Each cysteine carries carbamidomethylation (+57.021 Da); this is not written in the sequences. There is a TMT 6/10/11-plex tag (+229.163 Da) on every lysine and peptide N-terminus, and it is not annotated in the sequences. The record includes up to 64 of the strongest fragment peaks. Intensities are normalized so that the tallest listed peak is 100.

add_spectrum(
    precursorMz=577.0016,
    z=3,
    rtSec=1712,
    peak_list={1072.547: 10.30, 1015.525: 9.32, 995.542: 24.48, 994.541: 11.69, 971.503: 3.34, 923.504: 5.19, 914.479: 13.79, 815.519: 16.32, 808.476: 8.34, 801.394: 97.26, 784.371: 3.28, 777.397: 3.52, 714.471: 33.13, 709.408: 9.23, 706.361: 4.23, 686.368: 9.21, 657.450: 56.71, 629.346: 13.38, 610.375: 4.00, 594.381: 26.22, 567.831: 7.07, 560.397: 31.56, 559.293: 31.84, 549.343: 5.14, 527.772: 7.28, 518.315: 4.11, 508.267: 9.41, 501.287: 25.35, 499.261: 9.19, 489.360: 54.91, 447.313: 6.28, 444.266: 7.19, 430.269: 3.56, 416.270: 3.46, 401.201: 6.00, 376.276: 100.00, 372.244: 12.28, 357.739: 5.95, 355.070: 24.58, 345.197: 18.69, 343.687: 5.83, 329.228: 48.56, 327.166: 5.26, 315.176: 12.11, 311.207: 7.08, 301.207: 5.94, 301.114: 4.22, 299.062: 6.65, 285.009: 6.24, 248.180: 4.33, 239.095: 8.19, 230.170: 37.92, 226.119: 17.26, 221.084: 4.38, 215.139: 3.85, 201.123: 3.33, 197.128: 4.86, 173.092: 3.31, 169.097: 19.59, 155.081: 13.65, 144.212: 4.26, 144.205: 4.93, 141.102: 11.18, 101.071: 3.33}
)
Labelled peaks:
376.276 y1 +K
489.360 y2 +I
560.397 y3 +A
657.450 y4 +P
329.228 y4++
714.471 y5 +G
357.739 y5++
815.519 y6 +T
301.207 b1 +A
372.244 b2 +A
501.287 b3 +E
629.346 b4 +Q
686.368 b5 +G
801.394 b6 +D
914.479 b7 +I
1015.525 b8 +T
1072.547 b9 +G
784.371 b6-NH3
141.102 int. PA-CO
155.081 int. GP
169.097 int. PA
197.128 int. IT-H2O
215.139 int. IT
226.119 int. GPA
301.114 int. QGD
327.166 int. TGPA
101.071 immonium Q
230.170 intact tag
Top candidate: AAEQGDITGPAIK
Chance of being right: 99%
Modifications: only the fixed ones
Formula: C70[13C]8H131N17[15N]2O24
Theoretical neutral mass: 1727.9823 Da
Precursor error: +0.4 ppm
Backbone bonds with an ion: 12 of 12
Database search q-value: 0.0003
Order not shown by the fragments: none

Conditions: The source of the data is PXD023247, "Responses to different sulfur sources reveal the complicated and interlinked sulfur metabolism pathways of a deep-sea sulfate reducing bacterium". In terms of species, the sample is from Oceanidesulfovibrio marinus. Experimental condition: run type: fraction series; strain: CS1; material: cells. Proteins were digested with trypsin. Setup: Q Exactive Plus, HCD.